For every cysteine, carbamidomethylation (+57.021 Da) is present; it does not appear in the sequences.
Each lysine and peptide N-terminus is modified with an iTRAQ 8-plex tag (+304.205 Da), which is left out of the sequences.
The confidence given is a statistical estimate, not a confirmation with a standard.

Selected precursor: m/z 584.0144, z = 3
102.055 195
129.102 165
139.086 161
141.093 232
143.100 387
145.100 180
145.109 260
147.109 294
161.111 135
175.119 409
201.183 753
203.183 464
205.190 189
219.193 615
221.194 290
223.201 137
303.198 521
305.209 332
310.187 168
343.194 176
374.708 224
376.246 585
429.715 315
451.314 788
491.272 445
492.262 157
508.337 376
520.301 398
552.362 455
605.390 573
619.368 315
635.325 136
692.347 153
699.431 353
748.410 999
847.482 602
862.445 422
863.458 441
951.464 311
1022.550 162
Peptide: SQVEVIANPGK 99%
Formula: C63[13C]14H132N20[15N]2O23; Calculated mass: 1749.0246 Da; Mass error: -1.8 ppm; Intensity explained: 36%; Backbone bonds with an ion: 7 of 10; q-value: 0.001; Source protein: Signal recognition particle receptor FtsY (ftsY, B0JNC6); Position in protein: 301-311; Protein's organism: Microcystis aeruginosa; Order taken from the database: S1-Q2, I6-N8
Peaks accounted for:
102.055 195 immonium E
129.102 165 ?
139.086 161 ?
141.093 232 ?
143.100 387 ?
145.100 180 ?
145.109 260 ?
147.109 294 ?
161.111 135 ?
175.119 409 ?
201.183 753 ?
203.183 464 ?
205.190 189 ?
219.193 615 ?
221.194 290 ?
223.201 137 ?
303.198 521 y3++
305.209 332 intact tag
310.187 168 ?
343.194 176 ?
374.708 224 ?
376.246 585 ?
429.715 315 ?
451.314 788 y1+
491.272 445 ?
492.262 157 ?
508.337 376 y2+
520.301 398 b2+
552.362 455 ?
605.390 573 y3+
619.368 315 b3+
635.325 136 ?
692.347 153 ?
699.431 353 ?
748.410 999 b4+
847.482 602 b5+
862.445 422 ?
863.458 441 ?
951.464 311 ?
1022.550 162 ?

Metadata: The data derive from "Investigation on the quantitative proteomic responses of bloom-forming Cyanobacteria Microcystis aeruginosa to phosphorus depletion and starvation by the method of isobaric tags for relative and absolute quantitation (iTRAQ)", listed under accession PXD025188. The biological material was derived from Microcystis aeruginosa. Cells ground in liquid nitrogen, TCA/acetone precipitation, SDT lysis, FASP trypsin digestion, 8-plex iTRAQ labelling, pooled, SCX fractionation into 15 fractions, C18 nanoLC-MS/MS (60 min) on Q Exactive, positive mode, top-10 HCD. Sample details: strain: FACHB-905; material: cells; medium: BG-11 with varied phosphorus; time: 7 days; mixed conditions: phosphorus 5.4 mg/L (2 replicates), 0.054 mg/L (3 replicates), 0 mg/L (3 replicates); fraction: SCX fraction 6. Protein digestion was performed with trypsin. The spectra come from Q Exactive HF, and fragmentation was by HCD.